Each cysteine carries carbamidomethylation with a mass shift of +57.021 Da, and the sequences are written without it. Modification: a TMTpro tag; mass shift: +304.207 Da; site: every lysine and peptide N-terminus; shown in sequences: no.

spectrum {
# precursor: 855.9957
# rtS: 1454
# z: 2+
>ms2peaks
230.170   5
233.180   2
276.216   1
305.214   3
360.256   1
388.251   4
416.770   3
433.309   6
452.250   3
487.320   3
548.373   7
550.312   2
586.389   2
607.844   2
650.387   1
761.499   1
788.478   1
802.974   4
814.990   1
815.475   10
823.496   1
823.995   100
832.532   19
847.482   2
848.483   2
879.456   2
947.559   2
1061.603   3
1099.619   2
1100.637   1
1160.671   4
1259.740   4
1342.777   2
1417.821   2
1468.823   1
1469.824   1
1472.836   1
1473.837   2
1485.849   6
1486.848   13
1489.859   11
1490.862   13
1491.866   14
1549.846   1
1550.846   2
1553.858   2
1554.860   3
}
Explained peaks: 548.373 y2 | 761.499 y4 | 832.532 y5 | 416.770 y5^2 | 947.559 y6 | 1061.603 y7 | 1160.671 y8 | 1259.740 y9 | 452.250 b1 | 650.387 b3 | 879.456 b5 | 433.309 y1-H2O | 487.320 b2-CH4SO | 586.389 b3-CH4SO | 1099.619 b8-CH4SO | 823.995 precursor-CH4SO^2 | 847.482 precursor-NH3^2 | 305.214 tag ion
Candidate peptides:
#1 M(ox)VVNDAGRPK, 0.99
Modified residues: oxidation on M1
Elemental formula: C61[13C]14H129N17[15N]4O21S
Matched intensity: 60%
Protein match: Heat shock cognate 71 kDa protein (HSPA8, P11142)
Residues: 93-102
Taxon: Homo sapiens
Precursor neutral mass: 1709.977 Da

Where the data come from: Sample conditions: organism: Homo sapiens; influenza A virus; strain: A549; material: cells; fraction: F14. The enzyme used for digestion was trypsin. Fragmentation method: HCD.